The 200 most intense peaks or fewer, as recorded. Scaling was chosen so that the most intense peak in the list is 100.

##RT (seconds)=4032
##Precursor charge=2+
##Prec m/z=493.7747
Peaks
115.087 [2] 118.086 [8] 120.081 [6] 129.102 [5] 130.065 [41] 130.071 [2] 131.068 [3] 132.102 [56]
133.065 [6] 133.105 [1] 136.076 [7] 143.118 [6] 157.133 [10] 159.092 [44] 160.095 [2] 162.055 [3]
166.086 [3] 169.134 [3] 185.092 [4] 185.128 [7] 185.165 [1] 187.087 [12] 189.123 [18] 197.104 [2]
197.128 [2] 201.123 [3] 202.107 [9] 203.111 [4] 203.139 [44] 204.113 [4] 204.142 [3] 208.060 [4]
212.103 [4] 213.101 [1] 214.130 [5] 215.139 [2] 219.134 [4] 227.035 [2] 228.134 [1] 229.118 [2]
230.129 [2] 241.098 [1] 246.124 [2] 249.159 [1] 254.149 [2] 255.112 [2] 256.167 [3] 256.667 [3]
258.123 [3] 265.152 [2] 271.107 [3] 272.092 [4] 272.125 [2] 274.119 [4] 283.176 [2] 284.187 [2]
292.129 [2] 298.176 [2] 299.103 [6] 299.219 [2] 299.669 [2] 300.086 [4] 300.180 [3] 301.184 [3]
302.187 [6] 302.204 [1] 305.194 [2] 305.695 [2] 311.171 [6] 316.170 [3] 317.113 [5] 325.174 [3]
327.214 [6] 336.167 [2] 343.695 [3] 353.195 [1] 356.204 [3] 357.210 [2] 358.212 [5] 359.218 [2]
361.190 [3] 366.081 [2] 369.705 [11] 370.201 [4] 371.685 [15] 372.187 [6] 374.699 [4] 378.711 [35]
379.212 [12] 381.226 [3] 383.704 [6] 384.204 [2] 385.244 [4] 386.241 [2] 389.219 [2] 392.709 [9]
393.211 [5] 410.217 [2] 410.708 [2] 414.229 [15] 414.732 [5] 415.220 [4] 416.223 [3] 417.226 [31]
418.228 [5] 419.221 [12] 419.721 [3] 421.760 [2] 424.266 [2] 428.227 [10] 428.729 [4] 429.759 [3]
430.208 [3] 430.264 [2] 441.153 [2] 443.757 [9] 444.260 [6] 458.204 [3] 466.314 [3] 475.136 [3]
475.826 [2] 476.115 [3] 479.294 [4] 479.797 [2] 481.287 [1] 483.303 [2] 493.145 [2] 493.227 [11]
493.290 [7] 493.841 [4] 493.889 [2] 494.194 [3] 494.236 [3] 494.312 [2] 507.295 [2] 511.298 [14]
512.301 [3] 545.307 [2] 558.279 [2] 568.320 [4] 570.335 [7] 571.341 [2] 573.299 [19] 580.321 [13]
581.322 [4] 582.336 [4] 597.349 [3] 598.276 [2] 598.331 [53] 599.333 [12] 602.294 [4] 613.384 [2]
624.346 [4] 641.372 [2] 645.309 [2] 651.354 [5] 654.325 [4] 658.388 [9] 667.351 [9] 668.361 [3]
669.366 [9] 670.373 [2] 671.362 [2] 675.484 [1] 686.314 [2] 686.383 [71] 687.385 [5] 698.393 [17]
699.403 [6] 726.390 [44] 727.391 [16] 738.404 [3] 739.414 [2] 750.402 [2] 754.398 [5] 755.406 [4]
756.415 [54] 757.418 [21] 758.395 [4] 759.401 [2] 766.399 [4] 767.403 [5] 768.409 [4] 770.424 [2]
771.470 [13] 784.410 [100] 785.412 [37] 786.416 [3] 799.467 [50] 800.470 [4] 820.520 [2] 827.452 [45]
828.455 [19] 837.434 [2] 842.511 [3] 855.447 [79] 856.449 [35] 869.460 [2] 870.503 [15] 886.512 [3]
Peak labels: 784.41 = b7; 855.45 = b8; 132.10 = y1; 756.42 = a7; 598.33 = b6; 827.45 = a8; 203.14 = y2; 159.09 = Imm-W; 785.41 = b7 M+1; 856.45 = b8 M+1; 757.42 = a7 M+1; 828.46 = a8 M+1; 511.30 = b5; 580.32 = b6-H2O; 419.22 = b8-H2O++; 599.33 = b6 M+1; 428.23 = b8++; 392.71 = b7++; 185.13 = y2-H2O; 570.34 = a6; 383.70 = b7-H2O++; 327.21 = b3; 214.13 = b2; 393.21 = b7++ M+1; 428.73 = b8++ M+1; 766.40 = b7-H2O; 581.32 = b6-H2O M+1; 419.72 = b8-H2O++ M+1; 458.20 = PSSW internal; 512.30 = b5 M+1; 786.42 = b7 M+2; 204.14 = y2 M+1; 299.22 = a3; 272.13 = PSS internal; 571.34 = a6 M+1; 384.20 = b7-H2O++ M+1; 160.10 = Imm-W M+1; 299.67 = b6++; 389.22 = y3; 837.43 = b8-H2O; 197.10 = b2-NH3; 298.18 = LPS internal; 483.30 = a5; 424.27 = b4; 133.11 = y1 M+1
Best candidate: GRLPSSWAL [99%]
PTMs: none | Formula: C45H71N13O12 | Mass error: +0.3 ppm | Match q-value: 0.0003 | Organism: Homo sapiens

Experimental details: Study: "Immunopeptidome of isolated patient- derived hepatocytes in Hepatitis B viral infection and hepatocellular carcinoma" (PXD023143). Species of origin: Homo sapiens. HLA-I immunoprecipitation from isolated hepatocytes; peptides eluted with 0.15% TFA, 10 kDa filtered, C18/HLB desalted; nanoLC (50 cm C18, 2 h gradient) on Orbitrap Fusion Lumos, positive mode, DDA with HCD fragmentation. Digestion protocol: none (no protease). Spectra were recorded on Orbitrap Fusion Lumos using HCD fragmentation.